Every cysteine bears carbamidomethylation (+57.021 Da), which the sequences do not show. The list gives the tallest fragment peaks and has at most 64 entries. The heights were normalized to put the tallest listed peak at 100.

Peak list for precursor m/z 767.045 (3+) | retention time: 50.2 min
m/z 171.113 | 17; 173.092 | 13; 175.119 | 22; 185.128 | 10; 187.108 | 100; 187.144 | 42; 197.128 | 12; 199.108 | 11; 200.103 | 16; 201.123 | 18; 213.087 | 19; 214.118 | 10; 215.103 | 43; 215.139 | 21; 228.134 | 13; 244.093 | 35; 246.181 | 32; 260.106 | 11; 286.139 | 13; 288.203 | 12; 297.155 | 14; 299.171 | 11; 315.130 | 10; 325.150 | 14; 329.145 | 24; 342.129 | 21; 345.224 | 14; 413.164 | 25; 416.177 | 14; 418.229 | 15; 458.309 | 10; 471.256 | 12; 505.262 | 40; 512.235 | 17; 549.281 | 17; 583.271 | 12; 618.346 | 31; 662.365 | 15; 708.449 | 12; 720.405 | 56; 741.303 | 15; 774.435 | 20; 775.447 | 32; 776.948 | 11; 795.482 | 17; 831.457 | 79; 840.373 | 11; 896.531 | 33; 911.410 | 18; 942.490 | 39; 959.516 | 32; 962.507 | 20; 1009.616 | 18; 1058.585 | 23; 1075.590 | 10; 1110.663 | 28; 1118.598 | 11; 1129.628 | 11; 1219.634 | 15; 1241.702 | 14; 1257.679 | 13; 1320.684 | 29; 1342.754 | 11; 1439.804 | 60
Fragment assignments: 246.181 is y2 +VK; 418.229 is y4 +GD; 505.262 is y5 +S; 618.346 is y6 +L; 774.435 is y8 +GV; 831.457 is y9 +G; 959.516 is y10 +Q; 1058.585 is y11 +V; 1129.628 is y12 +A; 1257.679 is y14 +GA; 215.103 is b2 +DV; 329.145 is b3 +N; 741.303 is b7; 840.373 is b8 +V; 911.410 is b9 +A; 942.490 is y10-NH3; 471.256 is y10-H2O 2+; 187.108 is a2; 200.103 is internal GAA; 214.118 is internal GGV; 260.106 is internal AMG; 299.171 is internal AVQ; 342.129 is internal PDE; 413.164 is internal PDEA; 512.235 is internal PDEAV; 583.271 is internal PDEAVA
Interpretation: DVNPDEAVAMGAAVQGGVLSGDVK, 99%
Modifications: none | Molecular formula: C96H159N27O36S | Monoisotopic mass: 2298.1162 Da | Matched intensity: 48% | Bonds covered: 15 of 23 | From protein: Chaperone protein DnaK (dnaK, B6EKA1) | Location: 363-386 | Order not shown by the fragments: D1-V2, P4-A7, G11-A12, G17-V18, G21-D22, V23-K24
Likely also present: TAQDLGYLPTMTLTSHLIAVR (3+, m/z 767.75): 173.092 is b2; 175.119 is y1; 345.224 is y3; 416.177 is b4; 458.309 is y4; 708.449 is y6; 795.482 is y7; 896.531 is y8; 1009.616 is y9; 1110.663 is y10; 1241.702 is y11; 1342.754 is y12; 1439.804 is y13

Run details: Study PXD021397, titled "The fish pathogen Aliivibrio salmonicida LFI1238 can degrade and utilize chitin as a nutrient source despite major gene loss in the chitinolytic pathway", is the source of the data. organism=Aliivibrio salmonicida LFI1238. Sample details: strain: LFI1238; medium: minimal medium with 1% beta-chitin as sole carbon source; time: mid-exponential phase. Cleavage enzyme: trypsin. Fragmentation was carried out by HCD, with Q Exactive as the instrument.